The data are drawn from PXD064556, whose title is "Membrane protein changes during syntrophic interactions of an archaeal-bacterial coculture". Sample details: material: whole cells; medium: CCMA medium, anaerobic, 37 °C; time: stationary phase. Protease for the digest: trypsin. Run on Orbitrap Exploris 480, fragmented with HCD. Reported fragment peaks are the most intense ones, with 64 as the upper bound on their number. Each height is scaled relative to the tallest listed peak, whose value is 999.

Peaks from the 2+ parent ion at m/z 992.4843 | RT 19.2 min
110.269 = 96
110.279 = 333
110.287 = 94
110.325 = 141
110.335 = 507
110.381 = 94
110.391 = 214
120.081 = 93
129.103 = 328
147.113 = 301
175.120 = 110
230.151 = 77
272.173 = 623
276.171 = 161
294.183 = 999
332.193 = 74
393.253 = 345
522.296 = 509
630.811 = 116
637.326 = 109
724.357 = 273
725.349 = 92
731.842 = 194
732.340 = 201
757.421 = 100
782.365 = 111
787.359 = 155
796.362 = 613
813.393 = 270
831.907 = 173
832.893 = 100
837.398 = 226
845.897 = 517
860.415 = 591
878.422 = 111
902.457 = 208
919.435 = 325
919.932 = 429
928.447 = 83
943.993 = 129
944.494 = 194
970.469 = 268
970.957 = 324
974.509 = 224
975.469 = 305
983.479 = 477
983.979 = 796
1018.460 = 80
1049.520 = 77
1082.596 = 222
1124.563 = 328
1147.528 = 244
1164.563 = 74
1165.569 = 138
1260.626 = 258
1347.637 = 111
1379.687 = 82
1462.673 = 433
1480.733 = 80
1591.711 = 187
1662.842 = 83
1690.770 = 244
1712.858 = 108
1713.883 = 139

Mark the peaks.
147.113 y1
294.183 y2
393.253 y3
522.296 y4
637.326 y5
724.357 y6
1124.563 y10
813.393 y14(2+)
230.151 b2
860.415 b7
1147.528 b10
1260.626 b11
630.811 b11(2+)
1347.637 b12
1462.673 b13
731.842 b13(2+)
1591.711 b14
796.362 b14(2+)
1690.770 b15
845.897 b15(2+)
919.435 b16(2+)
129.103 y1-H2O
276.171 y2-H2O
1049.520 y9-H2O
787.359 b14-H2O(2+)
983.479 precursor-H2O(2+)
983.979 precursor-NH3(2+)
120.081 F immonium
732.340 b13(2+) M+1
919.932 b16(2+) M+1

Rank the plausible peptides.
TKETREDGTEISDEVFK - 98%

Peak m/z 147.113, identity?
Peak at m/z 147.113, assigned y1: the last residue (K), charge 1+.